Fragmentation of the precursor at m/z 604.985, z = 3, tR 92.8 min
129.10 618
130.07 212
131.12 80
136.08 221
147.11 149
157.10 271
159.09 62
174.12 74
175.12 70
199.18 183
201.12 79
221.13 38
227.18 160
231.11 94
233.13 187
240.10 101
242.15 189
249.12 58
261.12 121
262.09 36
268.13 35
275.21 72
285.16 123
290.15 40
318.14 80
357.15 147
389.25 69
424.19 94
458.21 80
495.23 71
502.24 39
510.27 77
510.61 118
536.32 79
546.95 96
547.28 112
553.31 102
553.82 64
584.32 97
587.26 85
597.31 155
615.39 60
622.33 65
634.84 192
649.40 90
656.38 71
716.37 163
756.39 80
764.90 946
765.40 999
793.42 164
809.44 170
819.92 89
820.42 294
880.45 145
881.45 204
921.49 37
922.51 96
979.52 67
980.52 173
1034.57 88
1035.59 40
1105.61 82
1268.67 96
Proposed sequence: (carb)-IQPYYALQHSFFKK
How sure: confident, 99%
Formula: C88H125N21O21 | Monoisotopic mass: 1811.9359 Da | Matched intensity: 60% | Protein match: Dual specificity tyrosine-phosphorylation-regulated kinase 1A (DYRK1A, Q13627) | Position in protein: 468-481
Ion assignments:
| m/z | ion |
|---|---|
| 129.10 | a(1)+ |
| 136.08 | immonium Y |
| 147.11 | y(1)+ |
| 157.10 | b(1)+ |
| 233.13 | internal PY-CO |
| 242.15 | internal LQ |
| 261.12 | internal PY |
| 268.13 | b(2)-NH3+ |
| 275.21 | y(2)+ |
| 285.16 | b(2)+ |
| 424.19 | internal PYY |
| 495.23 | internal PYYA |
| 510.27 | y(12)+++ |
| 510.61 | y(12)+++ isotope |
| 553.31 | y(9)++ |
| 634.84 | y(10)++ |
| 656.38 | y(5)+ |
| 716.37 | y(11)++ |
| 756.39 | y(12)-NH3++ |
| 764.90 | y(12)++ |
| 765.40 | y(12)++ isotope |
| 819.92 | y(13)-H2O++ |
| 820.42 | y(13)-NH3++ |
| 921.49 | y(7)+ |
| 1034.57 | y(8)+ |
| 1105.61 | y(9)+ |
| 1268.67 | y(10)+ |

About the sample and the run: The biological material was derived from Homo sapiens. The sample: strain: U2OS; treatment: hydroxyurea; time: 24 h; extract: His10-SUMO-2 conjugate purification (denaturing). Protease: trypsin. Peptide fragmentation: HCD.